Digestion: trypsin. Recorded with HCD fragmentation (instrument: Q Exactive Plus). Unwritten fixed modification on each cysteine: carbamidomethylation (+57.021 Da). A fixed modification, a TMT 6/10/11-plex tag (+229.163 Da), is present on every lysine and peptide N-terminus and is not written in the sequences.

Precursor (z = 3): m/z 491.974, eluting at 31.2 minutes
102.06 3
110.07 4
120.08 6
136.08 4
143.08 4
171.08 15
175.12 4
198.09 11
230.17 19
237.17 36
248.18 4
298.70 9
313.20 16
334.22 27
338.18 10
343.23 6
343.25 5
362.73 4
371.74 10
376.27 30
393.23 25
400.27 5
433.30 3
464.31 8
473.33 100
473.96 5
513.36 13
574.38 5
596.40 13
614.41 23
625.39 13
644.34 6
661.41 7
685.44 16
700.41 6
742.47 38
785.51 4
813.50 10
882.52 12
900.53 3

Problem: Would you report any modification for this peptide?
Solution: No, there is none to report.

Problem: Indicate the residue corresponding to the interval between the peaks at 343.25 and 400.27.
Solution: The gap is 57.02, which matches glycine (G), residue mass 57.02.

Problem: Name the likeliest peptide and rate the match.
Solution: {"IGLTAGASTPK": "confident"}

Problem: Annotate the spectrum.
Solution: 376.27 y1; 473.33 y2; 237.17 y2(2+); 574.38 y3; 661.41 y4; 343.25 b1; 400.27 b2; 513.36 b3; 614.41 b4; 685.44 b5; 742.47 b6; 813.50 b7; 900.53 b8; 596.40 b4-18; 882.52 b8-18; 785.51 a7; 230.17 tag ion

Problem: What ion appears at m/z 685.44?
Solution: That's b5 at m/z 685.44, in other words the first 5 residues (IGLTA), charge 1+.

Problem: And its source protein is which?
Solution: 4-hydroxy-3-methylbut-2-enyl diphosphate reductase (ispH, A0ABX6NL49), residues 249 to 259.

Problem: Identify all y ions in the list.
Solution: y1, y2, y3 and y4.